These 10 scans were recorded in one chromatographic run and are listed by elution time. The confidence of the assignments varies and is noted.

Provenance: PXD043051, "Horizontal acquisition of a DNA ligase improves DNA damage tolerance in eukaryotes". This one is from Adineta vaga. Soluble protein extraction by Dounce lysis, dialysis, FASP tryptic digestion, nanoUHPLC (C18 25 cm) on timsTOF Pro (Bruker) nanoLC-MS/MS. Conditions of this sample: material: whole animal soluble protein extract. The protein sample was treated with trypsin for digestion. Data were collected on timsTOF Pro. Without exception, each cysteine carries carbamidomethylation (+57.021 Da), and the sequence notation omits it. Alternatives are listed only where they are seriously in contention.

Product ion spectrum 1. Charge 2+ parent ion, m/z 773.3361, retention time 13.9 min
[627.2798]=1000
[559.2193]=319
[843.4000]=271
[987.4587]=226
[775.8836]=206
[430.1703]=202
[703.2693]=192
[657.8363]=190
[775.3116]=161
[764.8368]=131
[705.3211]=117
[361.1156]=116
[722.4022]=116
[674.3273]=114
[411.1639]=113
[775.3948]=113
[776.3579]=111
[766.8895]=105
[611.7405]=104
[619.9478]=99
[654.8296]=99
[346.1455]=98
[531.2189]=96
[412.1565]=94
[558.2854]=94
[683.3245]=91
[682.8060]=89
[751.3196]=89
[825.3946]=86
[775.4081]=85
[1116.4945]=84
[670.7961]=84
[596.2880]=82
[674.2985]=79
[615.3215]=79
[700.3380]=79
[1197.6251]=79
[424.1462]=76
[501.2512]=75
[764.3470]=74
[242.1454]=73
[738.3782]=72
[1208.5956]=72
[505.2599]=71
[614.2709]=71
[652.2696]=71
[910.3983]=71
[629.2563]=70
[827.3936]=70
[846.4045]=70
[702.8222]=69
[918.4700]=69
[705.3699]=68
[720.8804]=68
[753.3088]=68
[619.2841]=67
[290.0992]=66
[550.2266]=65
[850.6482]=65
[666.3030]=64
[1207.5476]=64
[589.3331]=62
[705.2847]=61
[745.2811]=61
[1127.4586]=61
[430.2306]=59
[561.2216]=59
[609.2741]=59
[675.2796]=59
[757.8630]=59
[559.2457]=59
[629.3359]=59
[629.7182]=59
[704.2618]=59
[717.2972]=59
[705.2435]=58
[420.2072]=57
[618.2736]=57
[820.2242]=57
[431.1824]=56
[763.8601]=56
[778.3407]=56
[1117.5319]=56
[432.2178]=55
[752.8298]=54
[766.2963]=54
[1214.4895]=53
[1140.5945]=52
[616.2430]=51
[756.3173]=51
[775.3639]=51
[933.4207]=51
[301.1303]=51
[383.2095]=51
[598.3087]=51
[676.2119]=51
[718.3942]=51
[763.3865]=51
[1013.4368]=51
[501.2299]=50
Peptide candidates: {"YEHEGSPYYSSAR": 0.90}
Matched intensity: 31%
Peaks accounted for: int(HEGS) 411.1639, b3-18 412.1565, b3 430.1703, a4 531.2189, b4 559.2193, b5 616.2430, y11-18^2+ 618.2736, y11^2+ 627.2798, y12-18^2+ 682.8060, b6 703.2693, y7-18 825.3946, y7 843.4000, y9 987.4587, y10 1116.4945

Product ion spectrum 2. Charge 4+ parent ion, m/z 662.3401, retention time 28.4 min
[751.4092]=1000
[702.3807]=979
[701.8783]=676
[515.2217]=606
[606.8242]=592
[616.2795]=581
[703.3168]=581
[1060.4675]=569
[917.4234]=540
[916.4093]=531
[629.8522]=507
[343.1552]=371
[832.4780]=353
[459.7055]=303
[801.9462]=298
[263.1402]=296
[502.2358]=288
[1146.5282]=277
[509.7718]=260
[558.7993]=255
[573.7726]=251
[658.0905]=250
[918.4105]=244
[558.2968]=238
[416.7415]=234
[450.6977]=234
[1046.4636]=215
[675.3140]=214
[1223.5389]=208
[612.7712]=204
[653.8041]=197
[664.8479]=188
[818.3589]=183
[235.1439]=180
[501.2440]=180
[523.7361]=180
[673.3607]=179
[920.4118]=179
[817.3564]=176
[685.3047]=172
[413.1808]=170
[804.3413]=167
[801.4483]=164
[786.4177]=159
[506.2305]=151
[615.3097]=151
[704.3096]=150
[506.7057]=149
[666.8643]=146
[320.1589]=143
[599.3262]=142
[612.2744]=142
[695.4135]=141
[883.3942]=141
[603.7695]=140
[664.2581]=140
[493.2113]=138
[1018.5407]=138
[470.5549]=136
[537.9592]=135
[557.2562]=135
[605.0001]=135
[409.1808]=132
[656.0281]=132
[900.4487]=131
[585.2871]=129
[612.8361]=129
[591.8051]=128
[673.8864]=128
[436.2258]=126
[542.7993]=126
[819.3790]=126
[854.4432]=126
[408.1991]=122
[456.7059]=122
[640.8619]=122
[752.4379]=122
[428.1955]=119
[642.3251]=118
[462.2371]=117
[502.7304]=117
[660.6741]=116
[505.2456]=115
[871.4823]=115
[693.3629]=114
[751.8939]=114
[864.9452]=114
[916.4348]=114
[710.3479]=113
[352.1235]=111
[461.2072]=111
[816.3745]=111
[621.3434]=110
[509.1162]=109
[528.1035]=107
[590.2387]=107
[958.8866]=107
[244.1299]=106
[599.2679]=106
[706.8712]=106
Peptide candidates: {"RNSGSNSNTQLVGSPTDVHGHLLQK": 0.90}
Matched intensity: 26%
Peaks accounted for: int(VGS) 244.1299, b7-18^2+ 343.1552, b8^2+ 409.1808, y7^2+ 416.7415, b9-18^2+ 450.6977, b9^2+ 459.7055, b5 502.2358, b10-17^2+ 515.2217, b10^2+ 523.7361, b6 616.2795, precursor-17^4+ 658.0905, a7 675.3140, b7-18 685.3047, y6 695.4135, b7 703.3168, b8 817.3564, b8 iso1 818.3589, y7 832.4780, b9 918.4105, b10 1046.4636

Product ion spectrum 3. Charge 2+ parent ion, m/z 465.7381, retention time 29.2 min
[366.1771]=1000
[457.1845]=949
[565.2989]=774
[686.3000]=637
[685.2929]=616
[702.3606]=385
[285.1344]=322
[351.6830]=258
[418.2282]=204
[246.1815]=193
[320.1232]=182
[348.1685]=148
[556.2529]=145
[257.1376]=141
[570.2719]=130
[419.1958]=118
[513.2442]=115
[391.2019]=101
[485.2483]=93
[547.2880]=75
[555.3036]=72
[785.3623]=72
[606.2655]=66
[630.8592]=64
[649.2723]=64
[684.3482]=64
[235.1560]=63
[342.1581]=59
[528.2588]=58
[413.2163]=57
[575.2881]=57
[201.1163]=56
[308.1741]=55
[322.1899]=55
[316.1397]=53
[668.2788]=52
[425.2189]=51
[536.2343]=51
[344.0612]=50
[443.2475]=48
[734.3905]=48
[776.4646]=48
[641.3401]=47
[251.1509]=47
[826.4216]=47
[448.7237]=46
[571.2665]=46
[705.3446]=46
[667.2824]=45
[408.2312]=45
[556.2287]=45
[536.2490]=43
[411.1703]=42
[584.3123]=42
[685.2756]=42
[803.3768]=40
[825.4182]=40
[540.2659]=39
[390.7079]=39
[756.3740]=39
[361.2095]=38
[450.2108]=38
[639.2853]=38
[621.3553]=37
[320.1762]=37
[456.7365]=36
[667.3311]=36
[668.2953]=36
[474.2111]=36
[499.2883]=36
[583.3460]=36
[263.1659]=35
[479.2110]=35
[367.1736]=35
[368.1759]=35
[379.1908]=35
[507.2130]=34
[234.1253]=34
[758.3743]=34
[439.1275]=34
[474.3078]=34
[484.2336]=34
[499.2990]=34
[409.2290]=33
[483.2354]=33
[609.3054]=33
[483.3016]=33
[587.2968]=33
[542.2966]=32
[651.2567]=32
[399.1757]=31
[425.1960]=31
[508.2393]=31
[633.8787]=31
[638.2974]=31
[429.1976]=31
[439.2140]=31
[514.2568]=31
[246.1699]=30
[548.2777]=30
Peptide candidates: {"DLHFGDVK": 0.99}
Matched intensity: 61%
Peaks accounted for: y2 246.1815, int(LH) 251.1509, int(HF-28) 257.1376, int(HF) 285.1344, int(FGD) 320.1232, int(HFG) 342.1581, b3-18 348.1685, y6^2+ 351.6830, y3 361.2095, b3 366.1771, y7^2+ 408.2312, y4 418.2282, int(FGDV) 419.1958, precursor-18^2+ 456.7365, int(HFGD) 457.1845, a4 485.2483, b4 513.2442, y5-18 547.2880, y5-17 548.2777, y5 565.2989, b5 570.2719, b6-18 667.2824, y6-18 684.3482, b6 685.2929, y6 702.3606

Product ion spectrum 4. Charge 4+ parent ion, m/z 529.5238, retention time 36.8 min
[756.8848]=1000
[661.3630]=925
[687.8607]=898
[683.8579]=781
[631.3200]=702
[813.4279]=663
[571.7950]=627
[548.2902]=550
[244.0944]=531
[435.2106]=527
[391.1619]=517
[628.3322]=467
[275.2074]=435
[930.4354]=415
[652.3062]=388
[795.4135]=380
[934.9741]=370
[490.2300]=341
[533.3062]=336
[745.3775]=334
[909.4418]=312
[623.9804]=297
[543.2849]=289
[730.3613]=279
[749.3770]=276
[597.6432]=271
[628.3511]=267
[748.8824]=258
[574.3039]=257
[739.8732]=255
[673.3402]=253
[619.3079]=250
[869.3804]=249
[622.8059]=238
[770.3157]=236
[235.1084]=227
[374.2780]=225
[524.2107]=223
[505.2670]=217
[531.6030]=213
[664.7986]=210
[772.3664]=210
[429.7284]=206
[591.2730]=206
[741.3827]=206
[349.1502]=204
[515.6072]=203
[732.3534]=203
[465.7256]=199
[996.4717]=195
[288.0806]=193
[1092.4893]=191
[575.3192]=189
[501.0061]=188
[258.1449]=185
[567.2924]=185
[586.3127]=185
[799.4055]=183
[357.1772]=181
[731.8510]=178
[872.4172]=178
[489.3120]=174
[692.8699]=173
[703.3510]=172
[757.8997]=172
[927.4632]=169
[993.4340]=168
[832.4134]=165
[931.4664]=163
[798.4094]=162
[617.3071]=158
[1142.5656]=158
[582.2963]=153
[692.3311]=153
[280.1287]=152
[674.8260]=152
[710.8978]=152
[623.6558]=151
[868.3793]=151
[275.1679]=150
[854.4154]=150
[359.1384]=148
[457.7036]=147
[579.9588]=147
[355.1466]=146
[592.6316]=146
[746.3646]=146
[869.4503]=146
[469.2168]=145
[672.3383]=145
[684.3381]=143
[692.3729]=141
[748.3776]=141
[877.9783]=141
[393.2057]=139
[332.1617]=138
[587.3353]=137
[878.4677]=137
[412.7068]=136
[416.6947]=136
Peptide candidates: {"VFDQIEQISKEHGDDVKK": 0.99}
Matched intensity: 33%
Peaks accounted for: y2 275.2074, int(GDD) 288.0806, int(DQI) 357.1772, y3 374.2780, int(FDQ) 391.1619, y4 489.3120, b4 490.2300, y10^2+ 571.7950, y5-18 586.3127, y16^3+ 623.6558, y11^2+ 628.3322, y6 661.3630, y12-17^2+ 683.8579, y12^2+ 692.3729, y12^2+ iso1 692.8699, b6 732.3534, y13-17^2+ 748.3776, y13^2+ 756.8848, y7 798.4094, y14^2+ 813.4279, y8-18 909.4418, y8 927.4632, y16^2+ 934.9741, y10 1142.5656

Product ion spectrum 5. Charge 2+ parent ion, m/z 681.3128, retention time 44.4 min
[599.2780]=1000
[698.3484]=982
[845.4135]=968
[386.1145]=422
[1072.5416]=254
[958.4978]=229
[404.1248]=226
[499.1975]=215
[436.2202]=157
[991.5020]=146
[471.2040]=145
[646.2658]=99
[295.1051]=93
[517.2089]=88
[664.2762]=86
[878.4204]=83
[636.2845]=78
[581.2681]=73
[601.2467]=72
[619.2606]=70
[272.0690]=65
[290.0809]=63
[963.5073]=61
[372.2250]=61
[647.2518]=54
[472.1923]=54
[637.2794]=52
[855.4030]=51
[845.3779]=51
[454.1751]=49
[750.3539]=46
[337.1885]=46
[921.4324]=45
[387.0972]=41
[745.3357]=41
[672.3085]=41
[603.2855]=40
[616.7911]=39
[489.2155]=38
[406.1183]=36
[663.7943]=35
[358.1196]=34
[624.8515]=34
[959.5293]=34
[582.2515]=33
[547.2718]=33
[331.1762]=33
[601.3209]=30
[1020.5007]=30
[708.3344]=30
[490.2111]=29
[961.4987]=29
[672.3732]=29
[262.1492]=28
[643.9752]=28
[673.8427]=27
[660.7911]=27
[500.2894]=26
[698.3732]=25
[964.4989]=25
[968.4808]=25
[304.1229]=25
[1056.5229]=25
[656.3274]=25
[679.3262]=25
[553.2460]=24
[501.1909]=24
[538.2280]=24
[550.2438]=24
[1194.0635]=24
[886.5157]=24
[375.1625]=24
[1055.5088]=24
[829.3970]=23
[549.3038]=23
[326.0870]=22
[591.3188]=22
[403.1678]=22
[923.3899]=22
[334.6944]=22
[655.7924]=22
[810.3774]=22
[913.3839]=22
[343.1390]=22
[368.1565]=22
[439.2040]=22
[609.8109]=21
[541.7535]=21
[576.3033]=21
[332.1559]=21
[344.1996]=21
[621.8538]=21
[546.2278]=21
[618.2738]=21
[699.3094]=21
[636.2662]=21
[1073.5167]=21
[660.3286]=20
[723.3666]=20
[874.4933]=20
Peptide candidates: {"ECNLFVYSSSR": 0.65, "ECNIFVYSSSR": 0.35}
Peaks accounted for (best match): y2 262.1492, b2-18 272.0690, b2 290.0809, y3-18 331.1762, y3-17 332.1559, b3-18 386.1145, b3-17 387.0972, b3 404.1248, y4 436.2202, a4 489.2155, b4-18 499.1975, b4 517.2089, y5-18 581.2681, y5-17 582.2515, y5 599.2780, y10^2+ 616.7911, a5 636.2845, b5-18 646.2658, b5-17 647.2518, b5 664.2762, precursor-18^2+ 672.3085, y6 698.3484, b6-18 745.3357, y7 845.4135, y8 958.4978, y9-17 1055.5088, y9 1072.5416

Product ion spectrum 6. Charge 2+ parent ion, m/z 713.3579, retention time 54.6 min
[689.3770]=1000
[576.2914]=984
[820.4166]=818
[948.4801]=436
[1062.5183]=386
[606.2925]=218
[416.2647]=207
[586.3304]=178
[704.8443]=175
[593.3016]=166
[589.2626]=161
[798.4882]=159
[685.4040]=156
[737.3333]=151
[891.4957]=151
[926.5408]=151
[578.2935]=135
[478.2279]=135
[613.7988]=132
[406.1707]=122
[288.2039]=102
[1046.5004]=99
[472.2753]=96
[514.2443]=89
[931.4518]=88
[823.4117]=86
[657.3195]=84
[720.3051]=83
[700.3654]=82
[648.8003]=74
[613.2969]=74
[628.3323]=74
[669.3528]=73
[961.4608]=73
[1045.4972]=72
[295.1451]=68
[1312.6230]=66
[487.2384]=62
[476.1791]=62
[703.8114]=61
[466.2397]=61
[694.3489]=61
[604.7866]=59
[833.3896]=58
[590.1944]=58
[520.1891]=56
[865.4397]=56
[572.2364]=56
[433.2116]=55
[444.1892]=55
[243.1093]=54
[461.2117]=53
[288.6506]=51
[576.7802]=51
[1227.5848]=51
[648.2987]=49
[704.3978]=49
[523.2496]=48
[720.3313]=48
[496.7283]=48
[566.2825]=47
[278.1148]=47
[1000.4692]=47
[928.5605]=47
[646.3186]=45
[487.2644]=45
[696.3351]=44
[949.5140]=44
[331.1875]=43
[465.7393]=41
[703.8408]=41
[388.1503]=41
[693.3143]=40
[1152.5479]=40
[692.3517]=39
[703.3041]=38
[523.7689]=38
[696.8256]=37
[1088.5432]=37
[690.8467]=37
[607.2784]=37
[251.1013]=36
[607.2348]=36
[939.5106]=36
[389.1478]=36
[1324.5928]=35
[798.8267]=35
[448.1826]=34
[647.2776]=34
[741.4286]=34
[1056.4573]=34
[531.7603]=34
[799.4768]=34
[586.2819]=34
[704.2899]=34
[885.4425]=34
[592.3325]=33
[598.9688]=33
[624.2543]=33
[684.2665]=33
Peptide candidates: {"LSYNQMICGAIR": 0.99}
Matched intensity: 59%
Peaks accounted for: int(NQ) 243.1093, int(SY) 251.1013, int(YN) 278.1148, y2 288.2039, int(YNQ) 406.1707, y4 416.2647, b4-17 461.2117, b4 478.2279, int(NQMI) 487.2384, y9-17^2+ 523.2496, y9^2+ 531.7603, y5 576.2914, a5 578.2935, b5-17 589.2626, y10-17^2+ 604.7866, b5 606.2925, y10^2+ 613.2969, y11-17^2+ 648.2987, y11-17^2+ iso1 648.8003, y6 689.3770, precursor-17^2+ 704.8443, b6-17 720.3051, b6 737.3333, y7 820.4166, b7-17 833.3896, y8-17 931.4518, y8 948.4801, y9-17 1045.4972, y9 1062.5183, y11 1312.6230

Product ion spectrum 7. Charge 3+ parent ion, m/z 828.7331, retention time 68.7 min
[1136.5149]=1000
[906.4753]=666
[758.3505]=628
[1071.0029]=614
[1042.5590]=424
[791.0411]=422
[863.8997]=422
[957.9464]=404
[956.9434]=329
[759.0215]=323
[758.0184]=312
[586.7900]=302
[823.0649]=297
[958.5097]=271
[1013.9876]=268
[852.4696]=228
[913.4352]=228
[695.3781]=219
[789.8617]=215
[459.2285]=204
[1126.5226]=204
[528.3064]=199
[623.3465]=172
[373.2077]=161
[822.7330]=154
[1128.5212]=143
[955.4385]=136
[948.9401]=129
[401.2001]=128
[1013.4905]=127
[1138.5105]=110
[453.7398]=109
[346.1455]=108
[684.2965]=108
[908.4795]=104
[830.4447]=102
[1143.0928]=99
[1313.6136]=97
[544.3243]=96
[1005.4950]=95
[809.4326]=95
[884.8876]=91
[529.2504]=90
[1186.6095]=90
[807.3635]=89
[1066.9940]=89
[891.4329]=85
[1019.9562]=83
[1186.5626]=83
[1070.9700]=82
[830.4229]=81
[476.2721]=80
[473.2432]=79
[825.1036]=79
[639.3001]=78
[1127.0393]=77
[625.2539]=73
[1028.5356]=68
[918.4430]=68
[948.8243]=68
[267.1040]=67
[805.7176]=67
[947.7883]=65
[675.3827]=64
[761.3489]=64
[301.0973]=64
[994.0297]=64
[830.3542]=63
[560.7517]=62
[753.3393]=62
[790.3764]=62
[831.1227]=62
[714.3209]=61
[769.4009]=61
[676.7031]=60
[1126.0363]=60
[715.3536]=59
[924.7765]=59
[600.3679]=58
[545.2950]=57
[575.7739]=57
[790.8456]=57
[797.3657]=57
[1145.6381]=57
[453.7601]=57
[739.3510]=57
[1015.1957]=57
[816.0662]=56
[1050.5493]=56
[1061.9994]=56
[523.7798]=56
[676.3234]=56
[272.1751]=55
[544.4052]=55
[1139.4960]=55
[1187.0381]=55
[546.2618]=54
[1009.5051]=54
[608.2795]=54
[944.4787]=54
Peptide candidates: {"LVM[+15.9949]DLAVNHTSDEHPWFIESK": 0.95}
Matched intensity: 38%
Peaks accounted for: y7^2+ 453.7398, y4 476.2721, y9^2+ 586.7900, y5 623.3465, y19^3+ 758.0184, y19^3+ iso1 758.3505, b14^2+ 789.8617, y20^3+ 791.0411, y6 809.4326, precursor-18^3+ 822.7330, precursor-17^3+ 823.0649, y14^2+ 863.8997, y7 906.4753, y15^2+ 913.4352, y16^2+ 948.9401, y17^2+ 1005.4950, b9 1009.5051, b19^2+ 1126.0363, y19^2+ 1136.5149

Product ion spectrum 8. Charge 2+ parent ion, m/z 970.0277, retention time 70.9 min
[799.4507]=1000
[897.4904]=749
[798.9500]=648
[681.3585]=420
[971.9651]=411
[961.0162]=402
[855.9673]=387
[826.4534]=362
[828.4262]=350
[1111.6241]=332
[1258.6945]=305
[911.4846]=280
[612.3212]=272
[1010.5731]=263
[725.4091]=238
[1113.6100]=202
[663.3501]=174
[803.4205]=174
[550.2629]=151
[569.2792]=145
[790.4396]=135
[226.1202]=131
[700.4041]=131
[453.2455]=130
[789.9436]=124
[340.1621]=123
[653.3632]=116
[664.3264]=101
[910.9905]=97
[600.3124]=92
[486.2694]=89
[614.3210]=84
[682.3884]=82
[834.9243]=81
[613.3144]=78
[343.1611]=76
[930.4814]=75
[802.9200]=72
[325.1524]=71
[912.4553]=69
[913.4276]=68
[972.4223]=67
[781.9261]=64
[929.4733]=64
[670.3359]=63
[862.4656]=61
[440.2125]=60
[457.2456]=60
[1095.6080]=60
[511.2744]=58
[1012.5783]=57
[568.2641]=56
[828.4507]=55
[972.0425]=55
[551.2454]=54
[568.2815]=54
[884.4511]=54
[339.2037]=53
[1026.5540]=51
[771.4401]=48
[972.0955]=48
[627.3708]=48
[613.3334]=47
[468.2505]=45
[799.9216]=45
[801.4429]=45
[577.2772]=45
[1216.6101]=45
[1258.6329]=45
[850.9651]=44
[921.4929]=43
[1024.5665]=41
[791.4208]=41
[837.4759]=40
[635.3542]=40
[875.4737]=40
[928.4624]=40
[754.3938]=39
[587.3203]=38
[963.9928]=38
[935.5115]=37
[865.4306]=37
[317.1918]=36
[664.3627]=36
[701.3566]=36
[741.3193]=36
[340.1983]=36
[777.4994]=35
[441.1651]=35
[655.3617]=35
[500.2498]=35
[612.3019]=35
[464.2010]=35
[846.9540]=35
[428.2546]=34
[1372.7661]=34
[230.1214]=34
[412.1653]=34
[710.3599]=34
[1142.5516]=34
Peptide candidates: {"EVNPQLFTIATLTGHAAR": 0.99}
Matched intensity: 68%
Peaks accounted for: int(PQ) 226.1202, y3 317.1918, b3-18 325.1524, int(PQL) 339.2037, int(NPQ) 340.1621, b3 343.1611, b4 440.2125, int(NPQL) 453.2455, int(PQLF) 486.2694, y5 511.2744, b5-18 550.2629, b5-17 551.2454, int(PQLFT) 587.3203, y6 612.3212, a6 653.3632, b6-18 663.3501, b6-17 664.3264, b6 681.3585, int(PQLFTI) 700.4041, y7 725.4091, y15-18^2+ 789.9436, y15-17^2+ 790.4396, y15^2+ 798.9500, y15^2+ iso1 799.4507, b15-18^2+ 802.9200, b15-17^2+ 803.4205, y8 826.4534, b7 828.4262, y16-18^2+ 846.9540, y16^2+ 855.9673, y9 897.4904, b8-17 912.4553, b8 929.4733, b8 iso1 930.4814, precursor-18^2+ 961.0162, y10 1010.5731, y11 1111.6241, y12 1258.6945

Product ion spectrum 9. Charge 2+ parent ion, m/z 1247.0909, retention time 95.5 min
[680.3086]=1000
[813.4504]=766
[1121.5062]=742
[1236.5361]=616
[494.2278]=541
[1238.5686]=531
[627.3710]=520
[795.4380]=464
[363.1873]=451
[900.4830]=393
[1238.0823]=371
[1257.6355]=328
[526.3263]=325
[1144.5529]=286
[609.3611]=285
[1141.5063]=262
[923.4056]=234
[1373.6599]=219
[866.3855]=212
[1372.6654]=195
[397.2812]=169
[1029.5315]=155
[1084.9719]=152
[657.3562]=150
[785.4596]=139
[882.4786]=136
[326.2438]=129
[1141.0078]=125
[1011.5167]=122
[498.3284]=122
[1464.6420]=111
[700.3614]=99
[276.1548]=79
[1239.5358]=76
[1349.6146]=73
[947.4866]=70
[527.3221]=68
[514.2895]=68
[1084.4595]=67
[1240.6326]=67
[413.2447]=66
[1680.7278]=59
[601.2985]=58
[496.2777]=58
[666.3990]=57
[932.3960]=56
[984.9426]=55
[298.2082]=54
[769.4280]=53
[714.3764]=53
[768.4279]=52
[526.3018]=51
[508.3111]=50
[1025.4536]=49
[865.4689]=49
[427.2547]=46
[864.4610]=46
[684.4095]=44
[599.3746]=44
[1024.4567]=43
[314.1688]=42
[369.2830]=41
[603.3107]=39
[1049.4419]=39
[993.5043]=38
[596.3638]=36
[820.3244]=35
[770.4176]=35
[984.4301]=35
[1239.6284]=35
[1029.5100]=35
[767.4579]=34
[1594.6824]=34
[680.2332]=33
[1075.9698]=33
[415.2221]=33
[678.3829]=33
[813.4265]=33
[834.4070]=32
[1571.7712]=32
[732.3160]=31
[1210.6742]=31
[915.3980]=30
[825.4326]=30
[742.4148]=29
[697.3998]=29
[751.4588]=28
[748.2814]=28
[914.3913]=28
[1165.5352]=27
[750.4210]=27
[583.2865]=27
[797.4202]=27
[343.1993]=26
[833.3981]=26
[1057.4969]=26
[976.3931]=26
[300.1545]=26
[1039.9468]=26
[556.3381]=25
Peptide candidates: {"VLLAETWTEDVDPTGWWMSEK": 0.80, "VLLAETWTDEVDPTGWWMSEK": 0.15}
Peaks accounted for (best match): y2 276.1548, int(LAE) 314.1688, b3 326.2438, y3 363.1873, a4 369.2830, b4 397.2812, int(LAET) 415.2221, int(LLAE) 427.2547, y4 494.2278, a5 498.3284, b5-18 508.3111, b5 526.3263, a6 599.3746, b6-18 609.3611, b6 627.3710, y5 680.3086, a7 785.4596, b7-18 795.4380, b7 813.4504, y6 866.3855, y7 923.4056, y16^2+ 984.4301, y8 1024.4567, y8 iso1 1025.4536, y17-18^2+ 1039.9468, y18^2+ 1084.4595, y9 1121.5062, y19^2+ 1141.0078, y19^2+ iso1 1141.5063, y10 1236.5361, precursor-18^2+ 1238.0823, precursor-17^2+ 1238.5686, b11-18 1239.6284, b11 1257.6355, b12 1372.6654, b12 iso1 1373.6599, y14 1680.7278

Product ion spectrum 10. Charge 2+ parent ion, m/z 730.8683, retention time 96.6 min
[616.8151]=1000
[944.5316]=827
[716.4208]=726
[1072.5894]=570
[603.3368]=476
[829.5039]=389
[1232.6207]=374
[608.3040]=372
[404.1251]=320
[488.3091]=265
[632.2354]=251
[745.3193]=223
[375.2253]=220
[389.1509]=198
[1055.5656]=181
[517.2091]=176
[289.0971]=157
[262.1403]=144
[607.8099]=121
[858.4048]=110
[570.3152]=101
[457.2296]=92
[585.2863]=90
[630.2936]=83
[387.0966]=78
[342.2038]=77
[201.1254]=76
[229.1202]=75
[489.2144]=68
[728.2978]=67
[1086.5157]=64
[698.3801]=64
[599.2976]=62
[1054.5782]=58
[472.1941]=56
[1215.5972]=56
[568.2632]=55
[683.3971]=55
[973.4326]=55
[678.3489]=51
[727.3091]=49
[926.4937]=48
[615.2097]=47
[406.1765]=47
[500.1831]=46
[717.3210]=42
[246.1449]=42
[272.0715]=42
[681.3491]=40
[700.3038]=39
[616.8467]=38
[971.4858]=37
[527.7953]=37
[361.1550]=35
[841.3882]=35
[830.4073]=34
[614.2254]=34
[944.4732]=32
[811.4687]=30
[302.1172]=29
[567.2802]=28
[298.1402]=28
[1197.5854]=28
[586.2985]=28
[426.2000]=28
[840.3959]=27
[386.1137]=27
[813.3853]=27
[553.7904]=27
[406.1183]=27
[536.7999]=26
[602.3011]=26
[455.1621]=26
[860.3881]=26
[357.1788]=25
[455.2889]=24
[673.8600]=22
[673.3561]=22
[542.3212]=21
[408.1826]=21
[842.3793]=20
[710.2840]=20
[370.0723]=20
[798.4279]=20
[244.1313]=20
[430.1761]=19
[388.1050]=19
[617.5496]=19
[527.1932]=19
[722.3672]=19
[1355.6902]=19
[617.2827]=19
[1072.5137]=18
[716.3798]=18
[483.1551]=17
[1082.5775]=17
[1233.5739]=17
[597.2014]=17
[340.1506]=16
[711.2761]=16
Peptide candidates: {"DICQDILDLLDK": 0.99}
Matched intensity: 82%
Peaks accounted for: a2 201.1254, b2 229.1202, y2-18 244.1313, y2 262.1403, int(CQ) 289.0971, int(DIL) 342.2038, int(QDI) 357.1788, a3 361.1550, y3 375.2253, b3 389.1509, int(CQD) 404.1251, int(ILDL) 455.2889, int(DILD) 457.2296, y4 488.3091, a4 489.2144, b4-17 500.1831, b4 517.2091, y9-18^2+ 527.7953, y9^2+ 536.7999, y5 603.3368, y10-18^2+ 607.8099, y10-17^2+ 608.3040, b5-18 614.2254, b5-17 615.2097, y10^2+ 616.8151, b5 632.2354, y11^2+ 673.3561, y11^2+ iso1 673.8600, y6 716.4208, a6 717.3210, b6-18 727.3091, b6-17 728.2978, b6 745.3193, y7 829.5039, a7 830.4073, b7-18 840.3959, b7 858.4048, y8 944.5316, b8 973.4326, y9-18 1054.5782, y9-17 1055.5656, y9 1072.5894, b9 1086.5157, y10-17 1215.5972, y10 1232.6207